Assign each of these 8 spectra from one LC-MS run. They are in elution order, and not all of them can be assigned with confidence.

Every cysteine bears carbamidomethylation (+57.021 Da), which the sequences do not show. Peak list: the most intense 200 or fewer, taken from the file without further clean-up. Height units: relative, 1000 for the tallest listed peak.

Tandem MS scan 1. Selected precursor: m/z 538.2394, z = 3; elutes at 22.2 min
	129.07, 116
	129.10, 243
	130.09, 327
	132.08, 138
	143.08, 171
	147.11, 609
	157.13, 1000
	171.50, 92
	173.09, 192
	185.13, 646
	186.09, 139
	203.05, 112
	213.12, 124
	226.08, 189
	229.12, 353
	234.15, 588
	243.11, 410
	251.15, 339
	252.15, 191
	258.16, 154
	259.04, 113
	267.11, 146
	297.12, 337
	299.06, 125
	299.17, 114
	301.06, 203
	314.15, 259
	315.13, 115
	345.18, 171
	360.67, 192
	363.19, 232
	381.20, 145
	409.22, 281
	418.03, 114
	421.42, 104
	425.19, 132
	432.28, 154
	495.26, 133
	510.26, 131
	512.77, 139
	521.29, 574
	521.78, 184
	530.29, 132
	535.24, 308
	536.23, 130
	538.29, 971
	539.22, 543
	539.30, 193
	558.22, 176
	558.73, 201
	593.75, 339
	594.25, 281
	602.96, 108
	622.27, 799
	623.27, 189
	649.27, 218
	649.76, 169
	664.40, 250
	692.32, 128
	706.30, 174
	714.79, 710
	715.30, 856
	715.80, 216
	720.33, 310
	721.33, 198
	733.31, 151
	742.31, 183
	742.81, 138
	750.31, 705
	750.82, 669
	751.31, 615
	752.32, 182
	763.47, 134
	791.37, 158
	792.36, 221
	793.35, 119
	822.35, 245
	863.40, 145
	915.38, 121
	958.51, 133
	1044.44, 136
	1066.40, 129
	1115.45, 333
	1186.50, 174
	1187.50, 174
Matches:
1. LANQAAEAAESGDESK + a sodium ion in place of a proton (+21.982 Da) (site open) (prob. 90%)
Peaks accounted for: y1 147.11, y2 234.15, y3 363.19, y5 535.24, y6 622.27, y8 822.35, y11 1115.45, y11²⁺ 558.22, y12 1186.50, y12²⁺ 593.75, y14²⁺ 714.79, y15²⁺ 750.31, b2 185.13, b3 299.17, b7 720.33, b8 791.37, y1-H2O 129.10, y1-NH3 130.09, y3-H2O 345.18, y3-H2O²⁺ 173.09, y7-H2O 733.31, y13-NH3²⁺ 649.27, y14-NH3²⁺ 706.30, b4-H2O 409.22, a2 157.13, AA internal 143.08, AN internal 186.09, NQ internal 243.11, ANQ internal 314.15, y11²⁺+i 558.73, y12²⁺+i 594.25, y6+i 623.27, y14²⁺+i 715.30, y14²⁺+2i 715.80, b7+i 721.33, y15²⁺+i 750.82, y12+i 1187.50

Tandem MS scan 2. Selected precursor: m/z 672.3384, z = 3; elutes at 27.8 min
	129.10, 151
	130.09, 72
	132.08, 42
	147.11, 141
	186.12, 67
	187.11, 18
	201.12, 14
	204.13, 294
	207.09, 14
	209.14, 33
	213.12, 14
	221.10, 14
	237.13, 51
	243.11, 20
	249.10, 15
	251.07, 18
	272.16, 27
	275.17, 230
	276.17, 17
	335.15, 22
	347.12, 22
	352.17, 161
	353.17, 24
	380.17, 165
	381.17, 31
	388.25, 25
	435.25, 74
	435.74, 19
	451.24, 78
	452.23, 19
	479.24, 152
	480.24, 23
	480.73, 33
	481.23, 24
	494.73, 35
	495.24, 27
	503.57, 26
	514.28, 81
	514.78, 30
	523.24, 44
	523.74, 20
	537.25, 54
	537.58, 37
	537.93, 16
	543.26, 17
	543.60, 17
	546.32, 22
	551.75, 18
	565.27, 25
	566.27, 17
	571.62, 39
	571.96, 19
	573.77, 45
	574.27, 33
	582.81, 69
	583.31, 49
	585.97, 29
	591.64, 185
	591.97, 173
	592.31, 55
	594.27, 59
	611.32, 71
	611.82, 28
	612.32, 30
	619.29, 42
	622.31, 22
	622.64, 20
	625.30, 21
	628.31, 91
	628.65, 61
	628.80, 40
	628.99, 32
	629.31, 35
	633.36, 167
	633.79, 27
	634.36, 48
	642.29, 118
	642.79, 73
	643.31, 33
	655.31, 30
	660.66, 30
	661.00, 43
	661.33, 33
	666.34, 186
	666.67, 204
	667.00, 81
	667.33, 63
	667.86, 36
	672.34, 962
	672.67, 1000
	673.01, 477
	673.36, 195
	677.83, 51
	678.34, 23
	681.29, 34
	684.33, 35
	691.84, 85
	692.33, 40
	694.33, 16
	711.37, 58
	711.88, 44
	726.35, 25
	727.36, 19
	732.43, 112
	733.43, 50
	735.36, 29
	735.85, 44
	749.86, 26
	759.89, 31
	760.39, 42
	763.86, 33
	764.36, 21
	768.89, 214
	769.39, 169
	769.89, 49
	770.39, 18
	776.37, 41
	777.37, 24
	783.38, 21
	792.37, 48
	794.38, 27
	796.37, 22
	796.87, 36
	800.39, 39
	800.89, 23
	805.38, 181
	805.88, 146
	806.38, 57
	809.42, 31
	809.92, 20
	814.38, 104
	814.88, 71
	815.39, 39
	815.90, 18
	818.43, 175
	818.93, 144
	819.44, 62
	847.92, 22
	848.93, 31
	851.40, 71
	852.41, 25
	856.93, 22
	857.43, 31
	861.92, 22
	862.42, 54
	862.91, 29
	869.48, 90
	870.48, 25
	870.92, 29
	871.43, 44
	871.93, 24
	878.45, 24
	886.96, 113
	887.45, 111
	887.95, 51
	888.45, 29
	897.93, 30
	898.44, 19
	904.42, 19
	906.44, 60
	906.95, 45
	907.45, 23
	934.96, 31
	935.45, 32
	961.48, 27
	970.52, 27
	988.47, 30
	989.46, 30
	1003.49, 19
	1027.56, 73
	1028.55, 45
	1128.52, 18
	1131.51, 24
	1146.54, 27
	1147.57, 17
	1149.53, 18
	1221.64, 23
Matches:
1. GGQHVDSIGHGTHVSGTIAGK (prob. 99%)
Peaks accounted for: y1 147.11, y2 204.13, y3 275.17, y4 388.25, y6 546.32, y7 633.36, y8 732.43, y9 869.48, y9²⁺ 435.25, y10 970.52, y11 1027.56, y11²⁺ 514.28, y12²⁺ 582.81, y13 1221.64, y13²⁺ 611.32, y14²⁺ 667.86, y15²⁺ 711.37, y16²⁺ 768.89, y17²⁺ 818.43, y18²⁺ 886.96, y18³⁺ 591.64, b3 243.11, b4 380.17, b5 479.24, b6 594.27, b7 681.29, b8 794.38, b9 851.40, b10 988.47, b10²⁺ 494.73, b11²⁺ 523.24, b12 1146.54, b12²⁺ 573.77, b13²⁺ 642.29, b14²⁺ 691.84, b15²⁺ 735.36, b16²⁺ 763.86, b17²⁺ 814.38, b18²⁺ 870.92, b19²⁺ 906.44, b20²⁺ 934.96, y1-H2O 129.10, y1-NH3 130.09, y2-H2O 186.12, y2-NH3 187.11, y12-NH3 1147.57, y16-H2O²⁺ 759.89, y16-NH3²⁺ 760.39, y17-H2O²⁺ 809.42, y18-NH3²⁺ 878.45, b8-H2O 776.37, b12-H2O 1128.52, b13-NH3²⁺ 633.79, b15-H2O²⁺ 726.35, b17-H2O²⁺ 805.38, b18-H2O²⁺ 861.92, b18-NH3²⁺ 862.42, b19-NH3²⁺ 897.93, a4 352.17, a5 451.24, a6 566.27, precursor-H2O³⁺ 666.34, precursor³⁺ 672.34, SI internal 201.12, HV-CO internal 209.14, HV internal 237.13, GTI internal 272.16, y3+i 276.17, a4+i 353.17, b4+i 381.17, b5+i 480.24, b10²⁺+i 495.24, y11²⁺+i 514.78, b11²⁺+i 523.74, y12²⁺+i 583.31, y18³⁺+i 591.97, y18³⁺+2i 592.31, y13²⁺+i 611.82, b13²⁺+i 642.79, precursor-H2O³⁺+i 666.67, precursor³⁺+i 672.67, precursor³⁺+2i 673.01, b14²⁺+i 692.33, y15²⁺+i 711.88, y8+i 733.43, b15²⁺+i 735.85, b16²⁺+i 764.36, y16²⁺+i 769.39, y16²⁺+2i 769.89, y16²⁺+3i 770.39, b8-H2O+i 777.37, b17-H2O²⁺+i 805.88, b17-H2O²⁺+2i 806.38, y17-H2O²⁺+i 809.92, b17²⁺+i 814.88, y17²⁺+i 818.93, b9+i 852.41, b18-NH3²⁺+i 862.91, y9+i 870.48, b18²⁺+i 871.43, b18²⁺+2i 871.93, b19-NH3²⁺+i 898.44, b19²⁺+i 906.95, b19²⁺+2i 907.45, y11+i 1028.55

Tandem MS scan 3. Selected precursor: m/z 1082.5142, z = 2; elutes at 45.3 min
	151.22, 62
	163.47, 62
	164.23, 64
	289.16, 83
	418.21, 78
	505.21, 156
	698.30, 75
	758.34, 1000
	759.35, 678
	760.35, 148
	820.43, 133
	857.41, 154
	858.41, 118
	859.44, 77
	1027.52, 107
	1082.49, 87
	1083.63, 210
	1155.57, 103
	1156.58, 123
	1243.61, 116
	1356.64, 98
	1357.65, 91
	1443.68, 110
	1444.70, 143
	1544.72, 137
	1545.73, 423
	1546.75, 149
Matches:
1. ASTNMITSNSGAGLVPQDENR picked at isotope +2 (prob. 99%)
Peaks accounted for: y2 289.16, y3 418.21, y6 758.34, y7 857.41, y9 1027.52, y11 1155.57, y13 1356.64, y14 1443.68, y15 1544.72, b5 505.21, y6+i 759.35, y6+2i 760.35, y7+i 858.41, y11+i 1156.58, y13+i 1357.65, y15+i 1545.73

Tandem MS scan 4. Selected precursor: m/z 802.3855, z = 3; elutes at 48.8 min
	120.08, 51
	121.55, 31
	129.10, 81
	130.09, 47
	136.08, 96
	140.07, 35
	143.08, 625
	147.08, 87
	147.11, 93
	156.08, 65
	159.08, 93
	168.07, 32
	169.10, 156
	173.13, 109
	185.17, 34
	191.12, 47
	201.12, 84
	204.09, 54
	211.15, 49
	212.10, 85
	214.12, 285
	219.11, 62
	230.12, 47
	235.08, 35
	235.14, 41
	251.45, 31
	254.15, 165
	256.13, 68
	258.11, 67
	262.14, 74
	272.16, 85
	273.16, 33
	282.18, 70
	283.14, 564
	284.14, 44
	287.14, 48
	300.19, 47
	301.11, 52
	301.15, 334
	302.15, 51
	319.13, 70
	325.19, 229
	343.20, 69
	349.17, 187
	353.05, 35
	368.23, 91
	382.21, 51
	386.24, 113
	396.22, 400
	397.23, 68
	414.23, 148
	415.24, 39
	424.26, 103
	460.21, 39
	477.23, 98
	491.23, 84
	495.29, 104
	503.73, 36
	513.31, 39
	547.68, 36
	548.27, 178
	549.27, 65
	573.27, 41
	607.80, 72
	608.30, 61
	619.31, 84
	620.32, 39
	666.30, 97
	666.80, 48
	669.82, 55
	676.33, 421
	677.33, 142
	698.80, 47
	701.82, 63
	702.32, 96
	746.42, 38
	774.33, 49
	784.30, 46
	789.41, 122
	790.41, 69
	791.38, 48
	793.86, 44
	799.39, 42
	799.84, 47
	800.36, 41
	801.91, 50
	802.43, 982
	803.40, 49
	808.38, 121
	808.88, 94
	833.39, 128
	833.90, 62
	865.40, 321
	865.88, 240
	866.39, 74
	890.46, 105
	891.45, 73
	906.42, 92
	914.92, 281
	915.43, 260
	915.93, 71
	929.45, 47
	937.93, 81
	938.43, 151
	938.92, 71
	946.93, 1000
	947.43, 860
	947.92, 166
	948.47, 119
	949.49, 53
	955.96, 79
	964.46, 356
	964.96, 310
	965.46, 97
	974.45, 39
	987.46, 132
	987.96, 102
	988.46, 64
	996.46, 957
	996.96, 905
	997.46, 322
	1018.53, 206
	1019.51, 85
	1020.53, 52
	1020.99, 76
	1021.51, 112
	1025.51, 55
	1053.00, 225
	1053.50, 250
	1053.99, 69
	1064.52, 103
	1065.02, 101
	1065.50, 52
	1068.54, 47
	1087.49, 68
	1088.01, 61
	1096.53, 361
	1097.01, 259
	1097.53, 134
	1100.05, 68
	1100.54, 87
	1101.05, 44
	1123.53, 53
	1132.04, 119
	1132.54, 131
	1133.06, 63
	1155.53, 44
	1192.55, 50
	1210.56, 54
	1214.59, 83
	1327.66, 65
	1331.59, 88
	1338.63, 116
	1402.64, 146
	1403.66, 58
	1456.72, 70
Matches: no reliable match

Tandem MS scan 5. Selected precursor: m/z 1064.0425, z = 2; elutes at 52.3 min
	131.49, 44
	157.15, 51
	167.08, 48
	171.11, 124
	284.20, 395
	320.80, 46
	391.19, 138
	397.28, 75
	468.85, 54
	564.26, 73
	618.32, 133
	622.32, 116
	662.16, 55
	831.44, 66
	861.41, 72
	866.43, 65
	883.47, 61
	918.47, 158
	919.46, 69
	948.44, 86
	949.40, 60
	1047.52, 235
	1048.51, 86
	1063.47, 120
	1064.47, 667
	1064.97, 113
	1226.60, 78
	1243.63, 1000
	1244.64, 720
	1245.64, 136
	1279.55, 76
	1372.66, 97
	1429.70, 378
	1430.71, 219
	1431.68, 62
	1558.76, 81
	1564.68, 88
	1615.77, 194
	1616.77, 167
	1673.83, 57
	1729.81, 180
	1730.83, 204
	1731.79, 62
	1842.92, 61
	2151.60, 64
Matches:
1. AVLLNGEGEPVESNVNLSER picked at isotope +1 (prob. 99%)
Peaks accounted for: y3 391.19, y5 618.32, y7 831.44, y8 918.47, y9 1047.52, y11 1243.63, y11²⁺ 622.32, y12 1372.66, y13 1429.70, y14 1558.76, y15 1615.77, y16 1729.81, y17 1842.92, b2 171.11, b3 284.20, b4 397.28, b9 883.47, y11-NH3 1226.60, b9-NH3 866.43, y11+i 1244.64, y11+2i 1245.64, y13+i 1430.71, y15+i 1616.77, y16+i 1730.83

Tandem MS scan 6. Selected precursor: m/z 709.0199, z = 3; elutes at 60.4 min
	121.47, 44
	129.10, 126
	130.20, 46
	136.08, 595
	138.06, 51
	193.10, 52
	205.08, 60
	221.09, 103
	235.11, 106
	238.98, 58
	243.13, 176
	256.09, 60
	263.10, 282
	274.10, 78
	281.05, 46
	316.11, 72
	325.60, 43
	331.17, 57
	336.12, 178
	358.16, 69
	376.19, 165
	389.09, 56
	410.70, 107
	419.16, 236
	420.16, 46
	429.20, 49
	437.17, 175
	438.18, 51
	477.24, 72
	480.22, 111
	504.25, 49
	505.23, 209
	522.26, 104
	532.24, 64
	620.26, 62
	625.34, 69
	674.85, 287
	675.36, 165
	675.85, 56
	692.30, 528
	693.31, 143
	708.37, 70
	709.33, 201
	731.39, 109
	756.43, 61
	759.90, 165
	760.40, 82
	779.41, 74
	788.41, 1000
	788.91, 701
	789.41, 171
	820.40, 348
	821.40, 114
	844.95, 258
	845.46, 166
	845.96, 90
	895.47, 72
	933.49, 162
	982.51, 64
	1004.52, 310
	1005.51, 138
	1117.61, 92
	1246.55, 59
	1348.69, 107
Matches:
1. YGDTIGGIGSSIAIKPDSW(diox)R (prob. 85%)
2. something else (prob. 15%)
Peaks accounted for: y3 480.22, y5 692.30, y6 820.40, y6²⁺ 410.70, y7 933.49, y8 1004.52, y9 1117.61, y12 1348.69, y12²⁺ 674.85, y13²⁺ 731.39, y14²⁺ 759.90, y15²⁺ 788.41, y16²⁺ 844.95, y17²⁺ 895.47, b2 221.09, b3 336.12, b4 437.17, y15-H2O²⁺ 779.41, b4-H2O 419.16, b5-H2O 532.24, a2 193.10, GDT-H2O internal 256.09, GDT internal 274.10, Y immonium 136.08, b4-H2O+i 420.16, b4+i 438.18, y12²⁺+i 675.36, y5+i 693.31, y14²⁺+i 760.40, y15²⁺+i 788.91, y15²⁺+2i 789.41, y6+i 821.40, y16²⁺+i 845.46, y16²⁺+2i 845.96, y8+i 1005.51

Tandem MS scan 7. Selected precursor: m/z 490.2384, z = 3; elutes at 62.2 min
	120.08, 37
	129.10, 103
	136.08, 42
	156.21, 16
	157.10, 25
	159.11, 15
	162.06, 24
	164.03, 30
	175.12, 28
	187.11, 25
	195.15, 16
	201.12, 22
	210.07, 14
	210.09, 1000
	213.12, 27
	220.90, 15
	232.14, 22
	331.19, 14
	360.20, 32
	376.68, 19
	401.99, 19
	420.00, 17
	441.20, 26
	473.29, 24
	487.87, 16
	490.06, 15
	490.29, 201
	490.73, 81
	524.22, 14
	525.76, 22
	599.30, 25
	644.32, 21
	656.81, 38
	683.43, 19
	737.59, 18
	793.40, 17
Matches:
1. GVDFTEDPLLQGR + a sodium ion in place of a proton (+21.982 Da) (site open) (prob. 90%)
Peaks accounted for: y1 175.12, y2 232.14, y3 360.20, y4 473.29, y6 683.43, y9²⁺ 525.76, y10²⁺ 599.30, y11²⁺ 656.81, b2 157.10, a2 129.10, F immonium 120.08

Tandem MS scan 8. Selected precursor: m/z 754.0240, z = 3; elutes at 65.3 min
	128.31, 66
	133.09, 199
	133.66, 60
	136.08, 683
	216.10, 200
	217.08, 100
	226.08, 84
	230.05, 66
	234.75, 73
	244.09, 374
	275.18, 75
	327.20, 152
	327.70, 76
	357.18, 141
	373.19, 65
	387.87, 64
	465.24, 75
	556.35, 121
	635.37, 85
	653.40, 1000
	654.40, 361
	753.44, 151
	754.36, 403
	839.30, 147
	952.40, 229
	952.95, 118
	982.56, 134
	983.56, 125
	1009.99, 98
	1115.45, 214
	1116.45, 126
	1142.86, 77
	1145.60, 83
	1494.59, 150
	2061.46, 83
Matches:
1. NEIANCDIYYSELPPLAQK with a sodium ion in place of a proton (+21.982 Da); the site is not settled (prob. 40%)
2. something else (prob. 60%)
Peaks accounted for: y5 556.35, y6 653.40, y6²⁺ 327.20, y9 982.56, b2 244.09, b3 357.18, b7 839.30, b9 1115.45, b12 1494.59, b2-H2O 226.08, a2 216.10, SE internal 217.08, Y immonium 136.08, y6²⁺+i 327.70, y6+i 654.40, y9+i 983.56, b9+i 1116.45

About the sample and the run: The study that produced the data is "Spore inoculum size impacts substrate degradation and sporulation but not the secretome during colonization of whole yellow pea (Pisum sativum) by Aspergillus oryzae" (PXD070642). Organisms in this study: Lathyrus oleraceus and Aspergillus oryzae RIB40. Aqueous extracts of colonized peas; SDC lysis, TCEP/CAA reduction-alkylation, Lys-C/trypsin digestion, C18 cleanup; nanoLC C18 85 min gradient, Orbitrap Exploris 480 DDA HCD, technical triplicates. The sample: material: aqueous extract of colonized pea; time: 7 days; medium: whole yellow pea (solid-state fermentation). Digestion enzyme: trypsin. Analysis was carried out on Orbitrap Exploris 480.